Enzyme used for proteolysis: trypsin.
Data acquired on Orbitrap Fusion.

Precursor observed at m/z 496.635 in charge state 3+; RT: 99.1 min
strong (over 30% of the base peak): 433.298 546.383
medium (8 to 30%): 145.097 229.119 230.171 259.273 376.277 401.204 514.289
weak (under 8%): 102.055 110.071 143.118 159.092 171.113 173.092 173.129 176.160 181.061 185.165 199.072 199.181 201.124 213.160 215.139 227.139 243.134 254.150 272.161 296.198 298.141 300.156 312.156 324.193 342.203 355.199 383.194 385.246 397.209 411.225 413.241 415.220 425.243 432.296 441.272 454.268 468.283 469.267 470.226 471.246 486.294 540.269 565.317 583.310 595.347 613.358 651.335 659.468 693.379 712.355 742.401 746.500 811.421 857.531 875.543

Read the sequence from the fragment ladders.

Precursor m/z 496.635, charge 3+, neutral mass 1486.883 Da.

y series read C-terminus first; origin at water plus a proton (19.018):
y1 376.277: +357.259 = K(+229.16)
y2 433.298: +57.021 = G
y3 546.383: +113.085 = L/I
y4 659.468: +113.085 = L/I
y5 746.500: +87.032 = S
y6 875.543: +129.043 = E
Remaining mass between the last y ion and MH+: 612.35 = a gap, left open

b ladder as read from the N-terminus, with a proton (1.007) as the base:
b2 173.092: +172.085 = a gap that fits A + T (order open)
b3 272.161: +99.069 = V
b4 401.204: +129.043 = E
b5 514.289: +113.085 = L/I
b6 613.358: +99.069 = V
b7 742.401: +129.043 = E

That gives [172.085]VELVESLLGK(+229.16); these steps do not settle the rest. L stands for leucine or isoleucine, which have the same mass.

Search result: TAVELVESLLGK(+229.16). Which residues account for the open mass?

172.085 Da is TA, whose residues add up to 172.085.
Calculated mass 1486.881 Da; observed 1486.883 Da.

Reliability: 0.99
Ion assignments:
376.277,y1
433.298,y2
546.383,y3
659.468,y4
746.500,y5
875.543,y6
173.092,b2
272.161,b3
401.204,b4
514.289,b5
613.358,b6
742.401,b7
857.531,y6-H2O
254.150,b3-H2O
383.194,b4-H2O
595.347,b6-H2O
811.421,b8-H2O
145.097,a2
486.294,a5
143.118,int. AV-CO
171.113,int. AV
173.129,int. SL-CO
185.165,int. LV-CO
201.124,int. SL
213.160,int. LV
215.139,int. EL-CO
229.119,int. VE
243.134,int. EL
300.156,int. AVE
324.193,int. VEL-H2O
342.203,int. VEL
413.241,int. AVEL
441.272,int. VELV
471.246,int. ELVE
102.055,imm. E
230.171,whole tag